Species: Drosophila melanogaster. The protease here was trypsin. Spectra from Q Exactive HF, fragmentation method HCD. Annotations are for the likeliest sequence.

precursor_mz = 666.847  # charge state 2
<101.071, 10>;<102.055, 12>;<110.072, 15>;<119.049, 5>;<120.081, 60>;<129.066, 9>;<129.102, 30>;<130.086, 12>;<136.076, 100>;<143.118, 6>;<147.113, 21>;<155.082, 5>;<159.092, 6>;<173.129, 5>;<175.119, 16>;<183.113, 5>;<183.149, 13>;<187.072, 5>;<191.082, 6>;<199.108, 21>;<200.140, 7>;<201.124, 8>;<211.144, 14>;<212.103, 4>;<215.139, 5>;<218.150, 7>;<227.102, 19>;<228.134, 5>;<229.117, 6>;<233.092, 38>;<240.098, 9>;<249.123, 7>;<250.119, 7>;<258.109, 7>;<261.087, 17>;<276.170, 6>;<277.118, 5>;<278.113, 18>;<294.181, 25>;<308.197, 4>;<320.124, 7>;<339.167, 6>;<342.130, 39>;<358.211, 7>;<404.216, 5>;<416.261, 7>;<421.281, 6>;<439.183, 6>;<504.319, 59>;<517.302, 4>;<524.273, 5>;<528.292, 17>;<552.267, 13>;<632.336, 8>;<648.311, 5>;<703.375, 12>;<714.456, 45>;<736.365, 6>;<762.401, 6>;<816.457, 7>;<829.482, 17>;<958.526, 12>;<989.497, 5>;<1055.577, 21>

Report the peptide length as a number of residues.
11 residues in total.

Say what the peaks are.
y1 +K = 147.11; y2 +F = 294.18; y4 +PI = 504.32; y6 +PL = 714.46; y7 +D = 829.48; y8 +E = 958.53; y9 +P = 1055.58; y9++ = 528.29; b2 +YN = 278.11; y1-H2O = 129.10; y1-NH3 = 130.09; y2-H2O = 276.17; b2-NH3 = 261.09; a2 = 250.12; int(PL-CO) = 183.15; int(PE-CO) = 199.11; int(PL) = 211.14; int(NP) = 212.10; int(PE) = 227.10; int(PLP) = 308.20; int(PED) = 342.13; int(PIF) = 358.21; int(PLPI) = 421.28; int(PEDP) = 439.18; int(PEDPL) = 552.27; imm(E) = 102.06; imm(F) = 120.08; imm(Y) = 136.08

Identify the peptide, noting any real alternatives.
YNPEDPLPIFK
Match probability: 99%

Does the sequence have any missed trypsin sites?
Zero.

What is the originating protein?
ATP-binding cassette sub-family F member 3 (Dmel\CG9330, Q9VW13), residues 500 to 510; number of other genes with the same peptide: 1.

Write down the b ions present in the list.
b2.